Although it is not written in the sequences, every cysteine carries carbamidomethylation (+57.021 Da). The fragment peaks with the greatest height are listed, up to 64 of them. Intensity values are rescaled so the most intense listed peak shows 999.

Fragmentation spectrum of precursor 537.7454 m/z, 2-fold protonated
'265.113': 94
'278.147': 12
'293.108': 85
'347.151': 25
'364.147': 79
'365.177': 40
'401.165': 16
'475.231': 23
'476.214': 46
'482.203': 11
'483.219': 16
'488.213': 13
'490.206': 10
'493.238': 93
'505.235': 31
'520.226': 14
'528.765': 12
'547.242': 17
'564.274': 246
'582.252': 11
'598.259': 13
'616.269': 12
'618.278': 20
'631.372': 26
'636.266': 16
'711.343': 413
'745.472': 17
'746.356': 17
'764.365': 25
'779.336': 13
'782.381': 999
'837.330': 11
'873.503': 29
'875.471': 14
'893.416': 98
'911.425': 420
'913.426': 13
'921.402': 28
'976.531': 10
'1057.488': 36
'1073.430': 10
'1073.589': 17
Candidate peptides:
- YEAFAQSMK (0.99)
Theoretical neutral mass: 1073.4852 Da
Taxon: Periconia digitata
Residues whose order the peaks leave open: M8-K9
Assigned peaks: {"a2": 265.113, "y2": 278.147, "b2": 293.108, "b3": 364.147, "y3": 365.177, "y4-H2O": 475.231, "y4-NH3": 476.214, "y4": 493.238, "y5-NH3": 547.242, "y5": 564.274, "b5": 582.252, "y6": 711.343, "y7-H2O": 764.365, "b7-H2O": 779.336, "y7": 782.381, "y8-H2O": 893.416, "y8": 911.425}

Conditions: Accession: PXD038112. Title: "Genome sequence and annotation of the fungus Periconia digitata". Derived from Periconia digitata. Proteomic data were generated to support genome annotation of the fungus Periconia digitata, grown in several liquid media. Mycelium proteins were extracted sequentially with different buffers and analysed by LC-MS/MS. Conditions of this sample: strain: Y3 (CNCM I-4278); material: mycelium. Cleavage enzyme: trypsin. These spectra were measured on timsTOF Pro.